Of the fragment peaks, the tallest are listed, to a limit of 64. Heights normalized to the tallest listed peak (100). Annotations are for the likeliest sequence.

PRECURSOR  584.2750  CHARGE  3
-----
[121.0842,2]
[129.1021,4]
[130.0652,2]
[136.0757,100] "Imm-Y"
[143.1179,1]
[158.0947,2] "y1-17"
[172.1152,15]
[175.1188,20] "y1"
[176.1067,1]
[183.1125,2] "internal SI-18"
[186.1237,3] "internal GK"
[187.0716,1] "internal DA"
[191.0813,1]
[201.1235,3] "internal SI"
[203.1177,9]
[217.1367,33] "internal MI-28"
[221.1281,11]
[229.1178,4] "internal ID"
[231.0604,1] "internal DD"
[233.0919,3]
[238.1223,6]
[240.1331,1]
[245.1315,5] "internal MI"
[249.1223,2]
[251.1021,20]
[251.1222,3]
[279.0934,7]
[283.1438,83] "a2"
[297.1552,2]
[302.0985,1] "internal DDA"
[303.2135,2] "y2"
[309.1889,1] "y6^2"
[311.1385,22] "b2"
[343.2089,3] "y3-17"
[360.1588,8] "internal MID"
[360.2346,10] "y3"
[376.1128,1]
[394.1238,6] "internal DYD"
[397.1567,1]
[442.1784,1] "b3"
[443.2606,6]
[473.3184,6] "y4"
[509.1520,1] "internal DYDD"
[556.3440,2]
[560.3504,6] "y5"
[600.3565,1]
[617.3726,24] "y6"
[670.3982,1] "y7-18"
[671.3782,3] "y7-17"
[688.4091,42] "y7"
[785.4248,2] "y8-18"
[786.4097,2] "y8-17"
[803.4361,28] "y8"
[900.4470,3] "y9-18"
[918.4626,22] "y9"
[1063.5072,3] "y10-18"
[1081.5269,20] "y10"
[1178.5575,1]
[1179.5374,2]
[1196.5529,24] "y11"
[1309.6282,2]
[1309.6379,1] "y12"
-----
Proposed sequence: YFMIDYDDAGSIGKR (99%)
Theoretical neutral mass: 1749.8032 Da | Mass error: -0.0 ppm | Intensity explained: 82% | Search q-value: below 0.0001 | Organism: Priestia megaterium | Measured neutral mass: 1749.803 Da | Order taken from the database: Y1-F2

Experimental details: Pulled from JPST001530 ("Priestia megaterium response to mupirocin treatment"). The sample under study is from Priestia megaterium NBRC 15308 = ATCC 14581. Experimental condition: strain: NBRC 15308 (ATCC 14581). The proteins were cleaved with trypsin. Mass spectrometer used: Q Exactive.